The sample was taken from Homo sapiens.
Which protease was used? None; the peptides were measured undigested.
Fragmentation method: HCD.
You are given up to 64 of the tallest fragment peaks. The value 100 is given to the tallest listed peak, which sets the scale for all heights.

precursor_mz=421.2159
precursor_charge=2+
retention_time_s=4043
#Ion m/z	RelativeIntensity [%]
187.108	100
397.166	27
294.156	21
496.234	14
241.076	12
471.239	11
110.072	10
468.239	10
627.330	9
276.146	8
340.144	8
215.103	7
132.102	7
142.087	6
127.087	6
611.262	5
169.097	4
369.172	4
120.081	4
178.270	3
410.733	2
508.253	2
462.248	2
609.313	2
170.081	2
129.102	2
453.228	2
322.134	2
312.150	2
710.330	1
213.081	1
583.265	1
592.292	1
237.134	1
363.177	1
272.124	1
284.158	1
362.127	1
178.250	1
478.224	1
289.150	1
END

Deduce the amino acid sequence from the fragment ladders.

Precursor neutral mass is 840.417 Da (m/z 421.2159, charge state 2+).

The y ions, taken from the C-terminus, build up from water plus a proton (19.018):
y1 132.102: +113.084 = L/I
y? 471.239: +339.137 = an unassigned stretch
y? 627.330: +156.091 = tentatively R, or G + V, order unknown
The whole peptide (MH+) lies 214.09 above the last y ion, matching tentatively D + V, order unknown

b ions read from the N-terminal end; the starting point is a proton (1.007):
b2 215.103: +214.096 = tentatively D + V, order unknown
b3 272.124: +57.021 = G
b5 508.253: +236.129 = tentatively H + V, order unknown
b6 611.262: +103.009 = C
b7 710.330: +99.068 = V
From the last b ion to the whole peptide (MH+, less water): 113.08 = L/I

Across the two ladders, b 272.124 to the complement of y 471.239: 99.07 = V
Across the two ladders, b 508.253 to the complement of y 471.239: 137.06 = H

So far the sequence reads {214.096}GVHCVL, with masses in place of the unread parts. I and L are not distinguished.

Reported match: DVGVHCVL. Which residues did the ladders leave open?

- DV: calculated 214.095, observed 214.096
Its calculated mass is 840.416 Da, and the precursor gives 840.417.

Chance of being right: 99%
Annotation:
132.10 y1
471.24 y4
627.33 y6
215.10 b2
272.12 b3
508.25 b5
611.26 b6
710.33 b7
453.23 y4-H2O
187.11 a2
583.27 a6
213.08 int(HC-CO)
237.13 int(VH)
241.08 int(HC)
294.16 int(GVH)
340.14 int(VHC)
397.17 int(GVHC)
110.07 immonium H